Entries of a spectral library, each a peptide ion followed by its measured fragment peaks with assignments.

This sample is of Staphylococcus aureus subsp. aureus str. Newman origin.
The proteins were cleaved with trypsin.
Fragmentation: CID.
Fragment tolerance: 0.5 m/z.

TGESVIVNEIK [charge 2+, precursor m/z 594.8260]
218.16 : 20,
288.12 : 12 b3,
341.22 : 8,
428.22 : 7,
446.31 : 9,
456.08 : 18,
459.64 : 6,
464.38 : 8,
474.21 : 8 b5,
498.44 : 8,
503.34 : 14 y4,
516.40 : 14,
517.37 : 7,
521.54 : 10,
525.50 : 9,
533.29 : 31,
534.35 : 23,
535.38 : 8,
544.82 : 16,
545.72 : 10,
554.62 : 6,
559.33 : 8 a6,
563.82 : 26,
564.63 : 8,
569.38 : 9 b6-H2O,
571.72 : 10,
572.65 : 10,
576.56 : 27,
577.34 : 13,
582.73 : 9,
583.55 : 7,
584.53 : 7,
585.75 : 100 prec-H2O²⁺,
586.41 : 15,
602.43 : 19 y5,
654.45 : 42,
655.49 : 37,
656.56 : 9,
673.42 : 15,
715.52 : 56 y6,
718.33 : 6,
725.47 : 42,
735.51 : 7,
749.64 : 9,
762.43 : 7,
770.93 : 15,
796.48 : 19 y7-H2O,
798.69 : 14,
814.66 : 14 y7,
830.36 : 6,
831.57 : 7,
841.61 : 9,
848.52 : 7,
883.67 : 21 y8-H2O,
901.59 : 24 y8,
942.70 : 6,
954.67 : 23,
969.67 : 21,
970.63 : 88,
971.72 : 27,
1040.68 : 7,
1041.66 : 40,
1042.64 : 20,
1059.74 : 12
Estimated probability: 99%

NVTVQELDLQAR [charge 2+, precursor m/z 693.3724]
214.09 : 14 b2,
246.18 : 15 y2,
297.06 : 17,
374.23 : 16 y3,
382.19 : 19,
396.21 : 28 b4-H2O,
487.19 : 33 y4 or y8²⁺,
524.61 : 28,
533.93 : 13,
542.40 : 14 b5,
568.46 : 15,
569.97 : 50,
577.64 : 11,
583.45 : 12,
586.87 : 39 y10²⁺,
591.38 : 32,
602.37 : 29 y5,
636.25 : 12,
641.46 : 11,
649.40 : 13,
654.67 : 23,
656.34 : 22,
664.50 : 23,
665.63 : 12,
667.53 : 17,
668.59 : 13,
671.30 : 29 b6,
675.24 : 61,
676.02 : 49,
678.49 : 19,
681.08 : 25,
684.16 : 66 prec-H2O²⁺,
715.51 : 33 y6,
718.47 : 17,
730.37 : 27,
731.46 : 11,
784.46 : 22 b7,
801.39 : 54,
802.52 : 11,
817.54 : 26,
839.58 : 16,
844.63 : 49 y7,
848.62 : 12,
849.54 : 16,
858.61 : 28,
899.51 : 19 b8,
914.10 : 33,
926.54 : 15,
932.50 : 17,
937.72 : 24,
955.70 : 11,
964.54 : 17,
965.49 : 15,
972.58 : 100 y8,
1003.62 : 22,
1004.54 : 12,
1012.55 : 16 b9,
1016.68 : 20,
1071.75 : 37 y9,
1140.63 : 16 b10,
1144.69 : 16,
1160.71 : 11,
1172.86 : 84 y10,
1211.76 : 16 b11
Estimated probability: 99%

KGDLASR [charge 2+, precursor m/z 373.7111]
129.04 : 7,
130.13 : 2,
147.05 : 8,
175.17 : 1 y1,
186.09 : 1,
199.15 : 2,
227.27 : 2,
260.14 : 3,
262.13 : 1,
284.14 : 2 b3-NH3,
301.12 : 4 b3,
329.12 : 1,
333.24 : 4 y3,
338.33 : 1,
346.18 : 1,
355.15 : 3,
356.10 : 5,
357.01 : 7,
365.20 : 100,
414.38 : 1,
446.32 : 11 y4,
561.41 : 7 y5,
618.42 : 44 y6,
619.50 : 1 y6 isotope,
628.40 : 1
Estimated probability: 99%

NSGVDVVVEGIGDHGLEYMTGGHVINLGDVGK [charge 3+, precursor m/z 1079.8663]
654.40 : 13 b7-NH3,
753.14 : 13,
815.54 : 25 y8,
914.40 : 18 y9,
920.98 : 13 b18²⁺,
930.79 : 17 y18²⁺,
976.30 : 28,
994.27 : 13,
999.32 : 34 y19²⁺,
1000.31 : 9,
1013.24 : 28,
1014.83 : 9,
1018.81 : 9,
1020.68 : 9,
1027.62 : 10,
1045.24 : 16,
1047.70 : 9,
1052.72 : 9,
1056.74 : 13 y20²⁺ or b21-H2O²⁺,
1062.67 : 19,
1063.66 : 11,
1064.83 : 9,
1120.08 : 16,
1142.53 : 18,
1161.64 : 18,
1162.87 : 22 b23²⁺,
1165.13 : 10,
1166.74 : 11,
1170.37 : 100 y23²⁺,
1171.25 : 18,
1183.22 : 14,
1202.54 : 9,
1212.43 : 15 b24²⁺,
1217.69 : 14,
1218.77 : 15,
1225.86 : 18,
1226.69 : 10,
1227.75 : 10,
1232.62 : 9,
1234.95 : 54 y24²⁺,
1235.79 : 9,
1266.77 : 23 y13,
1268.66 : 25 b25²⁺,
1273.87 : 9,
1275.07 : 11,
1275.98 : 25,
1284.21 : 29 y25²⁺,
1284.88 : 90,
1325.01 : 12,
1330.78 : 12,
1331.78 : 8,
1334.04 : 90 y26²⁺,
1334.84 : 25,
1368.35 : 10,
1382.05 : 12,
1383.65 : 32 y27²⁺,
1432.20 : 10,
1441.06 : 55 y28²⁺,
1441.84 : 16,
1468.62 : 48 b29²⁺,
1490.82 : 9,
1509.13 : 12,
1519.11 : 17 y30²⁺,
1519.98 : 13
Estimated probability: 99%